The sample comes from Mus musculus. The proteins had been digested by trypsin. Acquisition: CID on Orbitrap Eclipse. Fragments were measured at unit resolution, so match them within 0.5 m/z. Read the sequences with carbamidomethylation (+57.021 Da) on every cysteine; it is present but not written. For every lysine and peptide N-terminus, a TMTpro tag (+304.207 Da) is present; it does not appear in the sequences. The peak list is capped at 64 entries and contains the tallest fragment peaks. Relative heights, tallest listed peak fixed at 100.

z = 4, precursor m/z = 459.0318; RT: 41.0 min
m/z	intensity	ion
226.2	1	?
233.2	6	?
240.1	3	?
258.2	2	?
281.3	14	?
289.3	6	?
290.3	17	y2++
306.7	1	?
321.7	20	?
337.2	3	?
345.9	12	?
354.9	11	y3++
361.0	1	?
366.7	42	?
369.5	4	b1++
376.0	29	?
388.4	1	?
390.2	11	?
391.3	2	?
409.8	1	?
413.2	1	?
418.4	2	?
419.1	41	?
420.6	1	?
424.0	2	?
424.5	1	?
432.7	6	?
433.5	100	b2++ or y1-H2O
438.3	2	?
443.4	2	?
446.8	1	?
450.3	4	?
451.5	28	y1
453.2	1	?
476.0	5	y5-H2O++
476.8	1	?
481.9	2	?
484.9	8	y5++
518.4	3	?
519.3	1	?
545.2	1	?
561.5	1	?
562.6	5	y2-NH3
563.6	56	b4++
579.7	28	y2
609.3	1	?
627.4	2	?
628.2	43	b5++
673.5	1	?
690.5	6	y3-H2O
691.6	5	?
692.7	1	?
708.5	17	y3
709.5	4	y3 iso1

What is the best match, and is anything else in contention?
* KQPYEQK - high, 99%

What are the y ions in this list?
y1, y2, y3 and y5.